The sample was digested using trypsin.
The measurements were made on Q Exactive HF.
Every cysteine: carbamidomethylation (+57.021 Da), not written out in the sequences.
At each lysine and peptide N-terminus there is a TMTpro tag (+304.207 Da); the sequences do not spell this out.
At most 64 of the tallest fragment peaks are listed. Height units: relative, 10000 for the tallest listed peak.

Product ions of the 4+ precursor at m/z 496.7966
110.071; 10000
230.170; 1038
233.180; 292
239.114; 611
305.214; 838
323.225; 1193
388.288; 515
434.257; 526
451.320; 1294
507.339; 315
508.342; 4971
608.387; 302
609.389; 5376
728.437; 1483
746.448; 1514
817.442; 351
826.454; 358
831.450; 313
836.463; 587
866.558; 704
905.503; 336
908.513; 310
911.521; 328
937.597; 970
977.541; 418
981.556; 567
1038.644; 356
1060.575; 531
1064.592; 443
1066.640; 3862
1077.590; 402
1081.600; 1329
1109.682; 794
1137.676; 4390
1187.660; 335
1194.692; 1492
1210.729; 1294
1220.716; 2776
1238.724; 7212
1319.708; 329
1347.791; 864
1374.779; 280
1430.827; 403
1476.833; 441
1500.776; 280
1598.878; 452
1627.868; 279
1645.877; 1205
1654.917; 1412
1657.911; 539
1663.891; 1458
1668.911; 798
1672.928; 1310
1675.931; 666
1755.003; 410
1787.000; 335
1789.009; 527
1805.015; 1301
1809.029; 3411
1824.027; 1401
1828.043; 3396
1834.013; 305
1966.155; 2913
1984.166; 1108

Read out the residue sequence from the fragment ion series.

Since the precursor at m/z 496.7966 has charge 4+, its neutral mass is 1983.157 Da.

Start at 19.018 (water plus a proton) and follow the y series from the C-terminus:
y1 451.320: +432.302 = K(+304.21)
y2 508.342: +57.022 = G
y3 609.389: +101.047 = T
y4 746.448: +137.059 = H
Gap between the last y ion and the whole peptide (MH+): 1237.72 = an unresolved gap

Series: b; read from: N-terminus; start: a proton (1.007):
b1 434.257: +433.250 = E with the terminal +304.21
b2 866.558: +432.301 = K(+304.21)
b3 937.597: +71.039 = A
b4 1066.640: +129.043 = E
b5 1137.676: +71.036 = A
b6 1238.724: +101.048 = T
b8 1476.833: +238.109 = a gap (could be H + T, in either order)
Between the last b ion and the whole peptide (MH+ - H2O): 489.32 = a gap (could be G + K(+304.21), in either order)

The matching sequence is EKAEATHTGK, which has a calculated mass of 1983.157 Da.

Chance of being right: 0.99
Fragment annotation: 110.071 imm H | 1238.724 b6 | 609.389 y3 | 508.342 y2 | 1137.676 b5 | 1066.640 b4 | 1220.716 b6-H2O | 746.448 y4 | 728.437 y4-H2O | 451.320 y1 | 1210.729 a6 | 1984.166 precursor | 937.597 b3 | 305.214 intact tag | 1109.682 a5 | 866.558 b2 | 239.114 int. TH | 434.257 b1 | 1476.833 b8 | 1038.644 a4